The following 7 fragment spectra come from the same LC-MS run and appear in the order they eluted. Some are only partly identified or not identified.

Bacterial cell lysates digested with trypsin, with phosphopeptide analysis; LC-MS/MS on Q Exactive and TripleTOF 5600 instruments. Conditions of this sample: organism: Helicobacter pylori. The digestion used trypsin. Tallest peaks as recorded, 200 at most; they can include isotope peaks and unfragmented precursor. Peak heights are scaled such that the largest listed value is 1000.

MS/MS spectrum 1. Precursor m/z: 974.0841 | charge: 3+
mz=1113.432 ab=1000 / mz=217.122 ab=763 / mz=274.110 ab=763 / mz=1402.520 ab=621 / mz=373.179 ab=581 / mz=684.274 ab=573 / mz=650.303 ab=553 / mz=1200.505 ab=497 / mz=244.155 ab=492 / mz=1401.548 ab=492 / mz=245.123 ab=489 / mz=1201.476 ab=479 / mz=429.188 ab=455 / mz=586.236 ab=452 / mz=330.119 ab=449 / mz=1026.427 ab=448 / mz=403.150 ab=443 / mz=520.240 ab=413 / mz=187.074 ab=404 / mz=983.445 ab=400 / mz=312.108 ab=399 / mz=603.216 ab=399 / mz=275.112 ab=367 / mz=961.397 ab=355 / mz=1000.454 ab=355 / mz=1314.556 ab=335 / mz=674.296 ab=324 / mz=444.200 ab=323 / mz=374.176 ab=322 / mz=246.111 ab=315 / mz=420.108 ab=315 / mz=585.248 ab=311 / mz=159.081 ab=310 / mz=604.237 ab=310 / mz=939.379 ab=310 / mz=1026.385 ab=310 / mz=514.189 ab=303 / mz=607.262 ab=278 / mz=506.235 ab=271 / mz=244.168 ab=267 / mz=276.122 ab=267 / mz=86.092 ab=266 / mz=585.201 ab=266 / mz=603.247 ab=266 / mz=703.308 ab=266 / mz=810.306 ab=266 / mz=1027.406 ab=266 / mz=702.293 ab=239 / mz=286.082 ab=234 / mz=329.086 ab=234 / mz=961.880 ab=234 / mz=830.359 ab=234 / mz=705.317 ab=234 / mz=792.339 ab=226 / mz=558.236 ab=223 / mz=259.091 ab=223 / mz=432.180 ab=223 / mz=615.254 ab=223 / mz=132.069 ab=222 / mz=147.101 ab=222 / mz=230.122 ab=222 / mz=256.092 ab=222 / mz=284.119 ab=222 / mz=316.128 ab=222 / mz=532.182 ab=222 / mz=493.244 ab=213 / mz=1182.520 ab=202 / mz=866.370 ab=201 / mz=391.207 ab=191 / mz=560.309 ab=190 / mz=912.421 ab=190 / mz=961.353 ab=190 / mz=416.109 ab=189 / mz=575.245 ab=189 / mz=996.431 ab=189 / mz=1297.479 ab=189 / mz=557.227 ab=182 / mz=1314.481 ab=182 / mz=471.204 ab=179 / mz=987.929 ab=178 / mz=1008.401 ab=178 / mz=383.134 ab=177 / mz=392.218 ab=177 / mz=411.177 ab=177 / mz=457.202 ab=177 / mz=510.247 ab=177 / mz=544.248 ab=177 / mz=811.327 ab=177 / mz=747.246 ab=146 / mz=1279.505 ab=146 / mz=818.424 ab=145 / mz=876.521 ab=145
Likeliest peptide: SWEEAVLNAPFQFSNSSSEC(+57.02)GSDFPK - very likely, 90%
Explained peaks: 244.168 -> y2; 245.123 -> y4-NH3++; 514.189 -> b4-H2O; 557.227 -> y10++; 575.245 -> a5; 603.247 -> b5; 650.303 -> y6; 702.293 -> b6; 792.339 -> y7-H2O; 912.421 -> b8-NH3; 939.379 -> y8; 983.445 -> b9-NH3; 987.929 -> y18-NH3++; 996.431 -> y18++; 1000.454 -> b9; 1008.401 -> y9-H2O; 1026.427 -> y9; 1113.432 -> y10; 1200.505 -> y11; 1297.479 -> y12-NH3; 1401.548 -> y13

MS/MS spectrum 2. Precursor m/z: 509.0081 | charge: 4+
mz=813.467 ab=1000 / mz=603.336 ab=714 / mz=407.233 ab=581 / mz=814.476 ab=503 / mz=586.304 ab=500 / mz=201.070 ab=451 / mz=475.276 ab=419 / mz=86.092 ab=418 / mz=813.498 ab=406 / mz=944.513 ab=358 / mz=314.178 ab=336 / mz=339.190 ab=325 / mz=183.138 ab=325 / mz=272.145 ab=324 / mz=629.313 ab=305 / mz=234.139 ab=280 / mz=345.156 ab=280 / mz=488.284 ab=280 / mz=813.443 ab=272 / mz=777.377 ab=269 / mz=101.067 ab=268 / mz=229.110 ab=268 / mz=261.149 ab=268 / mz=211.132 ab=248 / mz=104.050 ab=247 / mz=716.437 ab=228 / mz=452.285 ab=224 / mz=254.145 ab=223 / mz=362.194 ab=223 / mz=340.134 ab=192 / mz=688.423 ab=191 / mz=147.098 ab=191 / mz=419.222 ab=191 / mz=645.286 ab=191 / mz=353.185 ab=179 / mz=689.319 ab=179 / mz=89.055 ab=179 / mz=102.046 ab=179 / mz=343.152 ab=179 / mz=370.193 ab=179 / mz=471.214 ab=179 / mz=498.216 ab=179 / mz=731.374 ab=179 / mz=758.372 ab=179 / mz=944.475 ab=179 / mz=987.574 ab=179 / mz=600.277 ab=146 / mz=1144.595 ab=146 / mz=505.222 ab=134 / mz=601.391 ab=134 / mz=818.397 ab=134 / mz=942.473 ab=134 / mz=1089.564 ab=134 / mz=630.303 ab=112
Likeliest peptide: GTIFLDEIAEMPLQLQSK - toss-up, 45%; alternatively GTIFLDEIAEMPIQLQSK - toss-up, 45%
These differ only by I and L, which have the same mass.
Explained peaks (best match): 104.050 -> imm M; 234.139 -> y2; 254.145 -> b3-H2O; 362.194 -> y3; 419.222 -> b4; 475.276 -> y4; 586.304 -> y5-NH3; 603.336 -> y5; 629.313 -> b6-H2O; 716.437 -> y6; 758.372 -> b7-H2O; 813.498 -> y7; 942.473 -> b9-H2O; 944.513 -> y8; 1089.564 -> b10; 1144.595 -> y10

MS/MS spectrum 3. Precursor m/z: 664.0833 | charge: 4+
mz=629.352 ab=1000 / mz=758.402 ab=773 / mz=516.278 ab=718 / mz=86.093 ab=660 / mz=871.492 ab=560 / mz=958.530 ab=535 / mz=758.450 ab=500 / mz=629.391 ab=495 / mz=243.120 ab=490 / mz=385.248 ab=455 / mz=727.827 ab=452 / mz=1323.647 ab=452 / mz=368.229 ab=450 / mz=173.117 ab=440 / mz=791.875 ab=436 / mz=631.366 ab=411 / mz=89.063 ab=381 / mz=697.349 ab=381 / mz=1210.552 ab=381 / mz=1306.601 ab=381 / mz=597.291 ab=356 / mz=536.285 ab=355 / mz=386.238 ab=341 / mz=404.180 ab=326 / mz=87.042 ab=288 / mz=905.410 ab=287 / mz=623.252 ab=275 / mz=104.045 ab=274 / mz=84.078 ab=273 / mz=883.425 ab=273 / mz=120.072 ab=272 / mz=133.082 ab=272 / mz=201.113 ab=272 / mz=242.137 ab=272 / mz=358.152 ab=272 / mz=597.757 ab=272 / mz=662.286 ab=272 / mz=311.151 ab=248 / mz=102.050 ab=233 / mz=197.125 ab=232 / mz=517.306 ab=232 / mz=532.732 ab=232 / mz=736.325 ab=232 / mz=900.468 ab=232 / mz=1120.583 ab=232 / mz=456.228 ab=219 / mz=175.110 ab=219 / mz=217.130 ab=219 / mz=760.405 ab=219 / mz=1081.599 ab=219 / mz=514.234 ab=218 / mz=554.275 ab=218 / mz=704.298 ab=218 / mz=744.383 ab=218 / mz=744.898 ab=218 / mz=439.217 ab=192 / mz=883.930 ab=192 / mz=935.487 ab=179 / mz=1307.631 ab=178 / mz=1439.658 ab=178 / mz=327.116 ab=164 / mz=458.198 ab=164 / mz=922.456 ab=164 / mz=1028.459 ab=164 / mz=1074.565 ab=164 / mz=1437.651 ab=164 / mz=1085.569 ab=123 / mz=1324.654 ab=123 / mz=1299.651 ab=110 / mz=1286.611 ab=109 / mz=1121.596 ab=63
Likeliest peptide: QSGMKPSHLDEIMQLSLELMPLR - very likely, 90%
Explained peaks: 368.229 -> y3-NH3; 385.248 -> y3; 514.234 -> b5-H2O; 629.391 -> y5; 727.827 -> b13++; 791.875 -> b14++; 871.492 -> y7; 883.425 -> b16-NH3++; 883.930 -> b16-NH3++ iso1; 958.530 -> y8; 1210.552 -> b11; 1306.601 -> b12-NH3; 1323.647 -> b12; 1324.654 -> b12 iso1; 1437.651 -> b13-NH3

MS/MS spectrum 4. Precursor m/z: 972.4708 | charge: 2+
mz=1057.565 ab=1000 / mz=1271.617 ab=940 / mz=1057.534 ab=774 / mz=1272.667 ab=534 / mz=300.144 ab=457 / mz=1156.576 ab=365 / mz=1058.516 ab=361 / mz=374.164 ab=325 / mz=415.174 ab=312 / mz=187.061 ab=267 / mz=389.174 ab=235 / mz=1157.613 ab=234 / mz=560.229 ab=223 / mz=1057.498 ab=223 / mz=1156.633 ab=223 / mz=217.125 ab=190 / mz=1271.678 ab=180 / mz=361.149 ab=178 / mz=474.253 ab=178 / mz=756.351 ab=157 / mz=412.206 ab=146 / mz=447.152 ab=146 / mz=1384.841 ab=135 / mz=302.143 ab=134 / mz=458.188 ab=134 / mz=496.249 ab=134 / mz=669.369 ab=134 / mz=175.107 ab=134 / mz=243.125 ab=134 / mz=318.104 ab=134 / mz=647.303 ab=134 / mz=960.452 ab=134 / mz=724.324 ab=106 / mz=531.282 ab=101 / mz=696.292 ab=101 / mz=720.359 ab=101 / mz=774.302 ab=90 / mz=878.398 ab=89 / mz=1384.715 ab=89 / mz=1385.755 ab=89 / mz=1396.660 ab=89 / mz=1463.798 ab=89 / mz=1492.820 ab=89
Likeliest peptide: GEIMEIDVPFGSIFAYR - very likely, 90%
Explained peaks: 560.229 -> b5; 669.369 -> y5; 1057.534 -> y9; 1156.633 -> y10; 1271.617 -> y11; 1384.715 -> y12

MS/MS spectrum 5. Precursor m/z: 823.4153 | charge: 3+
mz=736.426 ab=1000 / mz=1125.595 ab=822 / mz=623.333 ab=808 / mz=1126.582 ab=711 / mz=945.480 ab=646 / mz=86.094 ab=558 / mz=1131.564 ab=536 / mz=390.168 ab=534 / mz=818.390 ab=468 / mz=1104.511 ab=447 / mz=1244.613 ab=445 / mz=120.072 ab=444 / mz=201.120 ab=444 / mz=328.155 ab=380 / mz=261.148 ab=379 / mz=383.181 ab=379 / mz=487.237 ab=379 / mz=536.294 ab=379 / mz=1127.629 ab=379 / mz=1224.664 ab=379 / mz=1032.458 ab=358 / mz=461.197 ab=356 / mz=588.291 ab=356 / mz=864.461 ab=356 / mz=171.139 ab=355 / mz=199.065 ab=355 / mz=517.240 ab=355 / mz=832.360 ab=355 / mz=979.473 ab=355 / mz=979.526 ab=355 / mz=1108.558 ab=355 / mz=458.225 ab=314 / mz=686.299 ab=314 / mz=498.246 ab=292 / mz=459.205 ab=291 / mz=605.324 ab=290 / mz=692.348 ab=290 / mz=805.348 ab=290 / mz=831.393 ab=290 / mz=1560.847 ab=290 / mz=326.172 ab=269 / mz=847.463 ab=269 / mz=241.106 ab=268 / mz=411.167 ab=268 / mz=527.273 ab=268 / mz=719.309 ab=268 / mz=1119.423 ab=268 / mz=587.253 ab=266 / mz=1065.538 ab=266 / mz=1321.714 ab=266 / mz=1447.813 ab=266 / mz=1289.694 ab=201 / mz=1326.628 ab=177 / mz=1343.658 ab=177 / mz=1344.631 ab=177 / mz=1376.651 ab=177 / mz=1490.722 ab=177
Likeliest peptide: GELTDTSRDGVLVFNQISEFLK - toss-up, 45%; alternatively GEITDTSRDGVLVFNQISEFLK - toss-up, 45%
These differ only by I and L, which have the same mass.
Explained peaks (best match): 86.094 -> imm L/I; 458.225 -> int(QISE); 459.205 -> int(ELTD); 605.324 -> y5-H2O; 623.333 -> y5; 686.299 -> b7-H2O; 736.426 -> y6; 847.463 -> y7-NH3; 1032.458 -> b10; 1108.558 -> y9-NH3; 1125.595 -> y9; 1224.664 -> y10; 1244.613 -> b12

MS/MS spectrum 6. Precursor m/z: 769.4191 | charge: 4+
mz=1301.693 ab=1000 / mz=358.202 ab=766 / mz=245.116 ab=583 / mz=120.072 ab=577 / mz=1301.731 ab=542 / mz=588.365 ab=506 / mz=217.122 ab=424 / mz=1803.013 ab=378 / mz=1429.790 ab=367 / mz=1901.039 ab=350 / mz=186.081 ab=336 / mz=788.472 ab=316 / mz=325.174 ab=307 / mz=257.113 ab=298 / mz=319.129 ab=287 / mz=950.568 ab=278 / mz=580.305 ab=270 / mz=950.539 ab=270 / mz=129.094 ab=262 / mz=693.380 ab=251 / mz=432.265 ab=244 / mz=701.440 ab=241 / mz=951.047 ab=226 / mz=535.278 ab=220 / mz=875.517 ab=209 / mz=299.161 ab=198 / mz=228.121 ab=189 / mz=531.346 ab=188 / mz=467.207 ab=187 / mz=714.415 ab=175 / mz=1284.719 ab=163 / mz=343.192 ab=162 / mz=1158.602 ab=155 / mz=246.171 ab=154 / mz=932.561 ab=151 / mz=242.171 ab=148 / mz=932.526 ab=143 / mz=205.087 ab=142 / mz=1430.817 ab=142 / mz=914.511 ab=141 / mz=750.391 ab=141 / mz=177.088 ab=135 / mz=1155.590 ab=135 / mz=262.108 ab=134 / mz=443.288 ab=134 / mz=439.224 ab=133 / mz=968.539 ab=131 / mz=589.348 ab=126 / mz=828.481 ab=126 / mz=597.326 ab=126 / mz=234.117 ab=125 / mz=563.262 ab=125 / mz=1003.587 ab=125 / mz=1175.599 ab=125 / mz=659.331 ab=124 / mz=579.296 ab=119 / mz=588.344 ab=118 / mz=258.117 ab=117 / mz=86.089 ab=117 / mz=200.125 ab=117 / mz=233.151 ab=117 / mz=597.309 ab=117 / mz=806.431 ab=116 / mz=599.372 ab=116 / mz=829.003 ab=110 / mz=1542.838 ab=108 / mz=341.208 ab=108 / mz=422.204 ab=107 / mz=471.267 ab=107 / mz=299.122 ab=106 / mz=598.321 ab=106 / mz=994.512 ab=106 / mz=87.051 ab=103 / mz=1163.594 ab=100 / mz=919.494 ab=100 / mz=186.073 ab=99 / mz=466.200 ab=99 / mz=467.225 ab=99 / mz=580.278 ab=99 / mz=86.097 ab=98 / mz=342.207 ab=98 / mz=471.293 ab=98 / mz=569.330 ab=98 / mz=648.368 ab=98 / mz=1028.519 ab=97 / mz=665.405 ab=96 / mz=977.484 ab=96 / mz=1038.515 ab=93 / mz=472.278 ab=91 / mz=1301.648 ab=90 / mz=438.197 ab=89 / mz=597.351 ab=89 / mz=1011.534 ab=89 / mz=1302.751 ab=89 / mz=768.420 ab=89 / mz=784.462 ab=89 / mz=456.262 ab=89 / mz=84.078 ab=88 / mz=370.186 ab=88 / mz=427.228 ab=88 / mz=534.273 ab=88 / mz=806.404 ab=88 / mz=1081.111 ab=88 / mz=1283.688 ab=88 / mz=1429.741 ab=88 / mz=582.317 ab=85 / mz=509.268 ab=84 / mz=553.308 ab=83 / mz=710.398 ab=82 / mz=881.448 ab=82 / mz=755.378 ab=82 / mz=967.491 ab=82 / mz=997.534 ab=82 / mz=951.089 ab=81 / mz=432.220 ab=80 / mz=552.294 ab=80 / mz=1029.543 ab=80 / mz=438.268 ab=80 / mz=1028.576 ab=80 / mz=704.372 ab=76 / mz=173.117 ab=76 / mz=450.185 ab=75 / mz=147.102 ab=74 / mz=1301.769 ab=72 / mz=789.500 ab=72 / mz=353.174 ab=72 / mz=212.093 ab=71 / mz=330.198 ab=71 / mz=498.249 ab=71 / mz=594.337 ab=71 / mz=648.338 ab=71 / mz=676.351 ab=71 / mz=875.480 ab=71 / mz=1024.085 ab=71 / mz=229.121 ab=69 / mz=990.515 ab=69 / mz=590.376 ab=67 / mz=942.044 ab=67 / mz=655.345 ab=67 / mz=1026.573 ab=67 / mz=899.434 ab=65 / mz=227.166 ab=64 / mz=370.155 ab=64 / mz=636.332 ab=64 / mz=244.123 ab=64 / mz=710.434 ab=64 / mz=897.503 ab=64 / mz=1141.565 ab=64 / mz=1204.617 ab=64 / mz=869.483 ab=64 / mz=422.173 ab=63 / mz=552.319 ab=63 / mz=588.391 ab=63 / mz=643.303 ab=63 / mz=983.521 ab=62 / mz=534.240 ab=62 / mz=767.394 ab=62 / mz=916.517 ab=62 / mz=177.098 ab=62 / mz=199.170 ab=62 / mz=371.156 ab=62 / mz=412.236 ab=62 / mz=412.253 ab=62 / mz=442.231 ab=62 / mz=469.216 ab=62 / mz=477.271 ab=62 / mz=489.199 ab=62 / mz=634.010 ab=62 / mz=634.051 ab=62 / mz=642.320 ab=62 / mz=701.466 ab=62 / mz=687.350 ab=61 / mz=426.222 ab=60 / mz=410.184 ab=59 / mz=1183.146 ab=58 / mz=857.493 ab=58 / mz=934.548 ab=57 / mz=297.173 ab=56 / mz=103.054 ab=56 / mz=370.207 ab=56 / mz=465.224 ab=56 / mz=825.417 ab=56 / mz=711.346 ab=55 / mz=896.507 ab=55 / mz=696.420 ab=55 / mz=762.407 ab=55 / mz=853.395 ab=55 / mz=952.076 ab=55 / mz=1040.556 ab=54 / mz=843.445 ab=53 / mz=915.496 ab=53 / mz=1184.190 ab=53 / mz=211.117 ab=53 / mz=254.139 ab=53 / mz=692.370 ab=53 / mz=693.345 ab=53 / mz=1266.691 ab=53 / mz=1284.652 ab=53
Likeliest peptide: ANALNLIGFNFPFIIKPSNAGSSLGVSVVK - very likely, 90%
Explained peaks: 86.097 -> imm L/I; 343.192 -> int(GVSV); 353.174 -> b4-NH3; 370.207 -> b4; 412.253 -> int(ALNL); 427.228 -> int(KPSN); 432.220 -> int(IGFN); 467.225 -> b5-NH3; 471.293 -> int(PFII); 477.271 -> y15+++; 531.346 -> y5; 580.305 -> b6-NH3; 588.365 -> y6; 597.326 -> b6; 693.380 -> b7-NH3; 701.440 -> y7; 788.472 -> y8; 828.481 -> y17++; 857.493 -> y9-H2O; 875.517 -> y9; 896.507 -> b9-H2O; 914.511 -> b9; 915.496 -> y10-NH3; 932.526 -> y10; 942.044 -> y19-NH3++; 950.539 -> y19++; 951.047 -> y19++ iso1; 1003.587 -> y11; 1011.534 -> b10-NH3; 1024.085 -> y20++; 1081.111 -> y21++; 1158.602 -> b11-NH3; 1175.599 -> b11; 1183.146 -> y23++; 1283.688 -> y14-H2O; 1284.652 -> y14-NH3; 1301.693 -> y14; 1429.790 -> y15; 1803.013 -> y18

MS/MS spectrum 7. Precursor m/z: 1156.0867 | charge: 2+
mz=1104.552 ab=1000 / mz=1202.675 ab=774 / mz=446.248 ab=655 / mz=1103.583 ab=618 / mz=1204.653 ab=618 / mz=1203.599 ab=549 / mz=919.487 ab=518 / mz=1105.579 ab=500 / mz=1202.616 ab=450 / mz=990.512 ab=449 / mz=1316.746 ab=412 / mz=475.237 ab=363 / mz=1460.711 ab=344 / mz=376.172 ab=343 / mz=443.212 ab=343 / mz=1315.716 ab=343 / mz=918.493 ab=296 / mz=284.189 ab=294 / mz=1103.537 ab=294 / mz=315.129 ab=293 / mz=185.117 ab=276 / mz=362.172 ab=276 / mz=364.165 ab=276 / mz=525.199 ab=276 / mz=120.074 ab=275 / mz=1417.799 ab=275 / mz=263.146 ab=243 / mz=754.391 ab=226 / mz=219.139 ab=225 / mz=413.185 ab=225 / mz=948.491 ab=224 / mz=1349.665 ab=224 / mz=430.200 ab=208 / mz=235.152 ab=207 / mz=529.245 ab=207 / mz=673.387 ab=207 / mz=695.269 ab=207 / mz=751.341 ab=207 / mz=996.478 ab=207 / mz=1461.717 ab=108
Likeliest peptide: LAVFDFDSTLVNAETIESLAR - toss-up, 60%
Explained peaks: 918.493 -> y8; 996.478 -> b9; 1103.583 -> y10; 1202.616 -> y11; 1315.716 -> y12